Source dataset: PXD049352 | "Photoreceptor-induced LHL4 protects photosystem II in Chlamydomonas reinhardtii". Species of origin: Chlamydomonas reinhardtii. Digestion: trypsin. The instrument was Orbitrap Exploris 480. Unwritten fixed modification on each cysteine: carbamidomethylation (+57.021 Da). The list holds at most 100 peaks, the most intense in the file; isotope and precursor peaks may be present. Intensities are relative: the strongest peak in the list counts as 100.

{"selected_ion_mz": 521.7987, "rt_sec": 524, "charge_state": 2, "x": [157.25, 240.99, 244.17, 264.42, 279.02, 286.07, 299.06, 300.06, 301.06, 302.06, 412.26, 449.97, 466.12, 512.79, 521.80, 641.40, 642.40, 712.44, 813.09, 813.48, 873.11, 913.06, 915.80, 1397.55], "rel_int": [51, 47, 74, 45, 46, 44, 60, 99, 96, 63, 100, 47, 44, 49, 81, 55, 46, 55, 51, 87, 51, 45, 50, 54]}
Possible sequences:
  AGTTATKPAPK, secure
Modifications: none
Error: +0.9 ppm
Share of listed intensity explained: 38%
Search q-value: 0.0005
Taxon: Chlamydomonas reinhardtii
Residues the ladder does not order: A1-T3, T6-K7, P8-A9, P10-K11
Fragment ions: y4 (412.26); y8 (813.48); precursor^2 (521.80); y2 (244.17); y6 (641.40); y7 (712.44); precursor-H2O^2 (512.79); y6 M+1 (642.40)